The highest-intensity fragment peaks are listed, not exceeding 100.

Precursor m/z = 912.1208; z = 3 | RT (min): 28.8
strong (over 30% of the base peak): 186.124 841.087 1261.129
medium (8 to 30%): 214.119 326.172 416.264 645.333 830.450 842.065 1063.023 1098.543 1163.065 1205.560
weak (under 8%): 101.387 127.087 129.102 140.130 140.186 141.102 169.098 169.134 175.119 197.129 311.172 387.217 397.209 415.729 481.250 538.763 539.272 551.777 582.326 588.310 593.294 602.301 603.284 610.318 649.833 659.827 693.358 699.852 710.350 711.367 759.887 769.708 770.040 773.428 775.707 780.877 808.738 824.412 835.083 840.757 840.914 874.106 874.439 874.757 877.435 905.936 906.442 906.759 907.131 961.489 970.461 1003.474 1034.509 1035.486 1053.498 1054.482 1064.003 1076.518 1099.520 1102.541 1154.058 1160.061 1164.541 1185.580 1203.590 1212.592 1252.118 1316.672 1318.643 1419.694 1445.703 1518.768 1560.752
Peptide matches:
1. NVPVEAGKEYEVTIEDMGKGGDGIAR	0.99
Molecular formula: C116H188N32O42S; Monoisotopic mass: 2733.3280 Da; Intensity explained: 82%; Bonds covered: 23 of 25; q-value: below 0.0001; Measured neutral mass: 2733.341 Da; Order not shown by the fragments: G23-A25
Fragment annotation:
| m/z | ion |
|---|---|
| 169.134 | internal VP-CO |
| 175.119 | y1 |
| 186.124 | a2 |
| 197.129 | internal VP |
| 214.119 | b2 |
| 311.172 | b3 |
| 326.172 | internal PVE |
| 387.217 | y8++ |
| 397.209 | internal PVEA |
| 415.729 | y9++ |
| 416.264 | y4 |
| 481.250 | y10++ |
| 538.763 | y11++ |
| 582.326 | a6 |
| 588.310 | y6 |
| 593.294 | b6-NH3 |
| 603.284 | y12++ |
| 610.318 | b6 |
| 645.333 | y7 |
| 659.827 | y13++ |
| 699.852 | b13-H2O++ |
| 710.350 | y14++ |
| 759.887 | y15++ |
| 773.428 | y8 |
| 824.412 | y16++ |
| 830.450 | y9 |
| 841.087 | y24+++ |
| 874.106 | y25+++ |
| 874.439 | y25+++ M+1 |
| 905.936 | y17++ |
| 906.442 | precursor-NH3+++ |
| 961.489 | y10 |
| 970.461 | y18++ |
| 1034.509 | y19++ |
| 1063.023 | y20++ |
| 1076.518 | y11 |
| 1098.543 | y21++ |
| 1102.541 | b21++ |
| 1154.058 | y22-H2O++ |
| 1160.061 | b22++ |
| 1163.065 | y22++ |
| 1203.590 | y23-H2O++ |
| 1205.560 | y12 |
| 1212.592 | y23++ |
| 1252.118 | y24-H2O++ |
| 1261.129 | y24++ |
| 1318.643 | y13 |
| 1419.694 | y14 |
| 1518.768 | y15 |

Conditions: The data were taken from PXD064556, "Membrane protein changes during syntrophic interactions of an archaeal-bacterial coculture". The study covers Nitratidesulfovibrio vulgaris str. Hildenborough and Methanococcus maripaludis S2. Recorded for this sample: treatment: monoculture; material: whole cells; medium: CCMA medium, anaerobic, 37 °C; time: stationary phase. Proteins were subjected to digestion with trypsin. Note that the data were acquired on Orbitrap Exploris 480 with HCD fragmentation.